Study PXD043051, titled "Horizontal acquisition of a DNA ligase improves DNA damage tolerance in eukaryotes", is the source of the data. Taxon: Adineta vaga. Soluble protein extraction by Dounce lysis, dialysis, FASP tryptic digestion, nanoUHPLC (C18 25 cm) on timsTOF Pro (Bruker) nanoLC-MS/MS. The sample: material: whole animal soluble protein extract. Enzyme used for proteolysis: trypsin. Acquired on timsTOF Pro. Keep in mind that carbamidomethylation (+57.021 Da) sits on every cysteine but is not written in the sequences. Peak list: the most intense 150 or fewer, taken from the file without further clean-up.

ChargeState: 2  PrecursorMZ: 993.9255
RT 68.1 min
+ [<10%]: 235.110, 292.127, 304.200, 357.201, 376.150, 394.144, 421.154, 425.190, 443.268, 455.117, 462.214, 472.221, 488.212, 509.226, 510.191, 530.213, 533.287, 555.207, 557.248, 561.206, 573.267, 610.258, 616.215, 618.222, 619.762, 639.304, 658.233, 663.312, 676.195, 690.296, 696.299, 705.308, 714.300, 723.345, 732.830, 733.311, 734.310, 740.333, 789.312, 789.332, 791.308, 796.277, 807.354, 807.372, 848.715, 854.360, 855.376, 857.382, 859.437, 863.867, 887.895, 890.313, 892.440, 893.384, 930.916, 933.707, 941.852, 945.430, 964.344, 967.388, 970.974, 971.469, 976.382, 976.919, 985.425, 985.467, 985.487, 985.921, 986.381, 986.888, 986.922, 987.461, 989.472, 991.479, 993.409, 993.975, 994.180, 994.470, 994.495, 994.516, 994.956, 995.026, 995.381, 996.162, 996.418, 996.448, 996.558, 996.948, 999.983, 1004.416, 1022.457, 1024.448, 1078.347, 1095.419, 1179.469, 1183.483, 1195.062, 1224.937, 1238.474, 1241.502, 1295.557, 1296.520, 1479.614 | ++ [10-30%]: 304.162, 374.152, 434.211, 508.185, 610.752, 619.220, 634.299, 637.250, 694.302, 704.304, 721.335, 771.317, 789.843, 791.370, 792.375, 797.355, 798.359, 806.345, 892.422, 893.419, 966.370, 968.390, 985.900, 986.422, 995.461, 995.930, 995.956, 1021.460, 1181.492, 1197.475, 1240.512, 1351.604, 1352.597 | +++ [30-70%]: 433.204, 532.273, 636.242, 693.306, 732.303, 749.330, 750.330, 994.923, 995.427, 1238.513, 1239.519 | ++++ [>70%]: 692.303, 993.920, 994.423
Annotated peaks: 235.11 is a2 | 304.16 is y2 | 374.15 is int. MNQ | 394.14 is b3 | 433.20 is y3 | 434.21 is y3 isotope | 508.19 is b4 | 532.27 is y4 | 610.75 is y10-H2O++ | 618.22 is b5-H2O | 619.22 is b5-NH3 | 619.76 is y10++ | 636.24 is b5 | 637.25 is b5 isotope | 692.30 is y5 | 693.31 is y5 isotope | 721.34 is a6 | 732.30 is b6-NH3 | 733.31 is b6-NH3 isotope | 734.31 is b6-NH3 2nd isotope | 740.33 is y12++ | 749.33 is b6 | 750.33 is b6 isotope | 789.33 is b7-NH3 | 791.37 is y6 | 792.38 is y6 isotope | 797.36 is y13++ | 806.35 is b7 | 807.35 is b7 isotope | 854.36 is y14-NH3++ | 892.42 is y7 | 893.42 is y7 isotope | 966.37 is b8 | 985.43 is p-NH3++ | 993.92 is p++ | 994.42 is p++ isotope | 1021.46 is y8 | 1022.46 is y8 isotope | 1095.42 is b9 | 1181.49 is y9 | 1238.51 is y10 | 1239.52 is y10 isotope | 1240.51 is y10 2nd isotope | 1295.56 is b11 | 1351.60 is y11 | 1352.60 is y11 isotope
Top candidate: DFMNQLGCETVCVEER (99%)
PTMs: only the fixed ones
Matched intensity: 57%
Backbone bonds with an ion: 12 of 15
Precursor neutral mass: 1985.836 Da
Order not fixed by the main ion series: D1-M3, E15-R16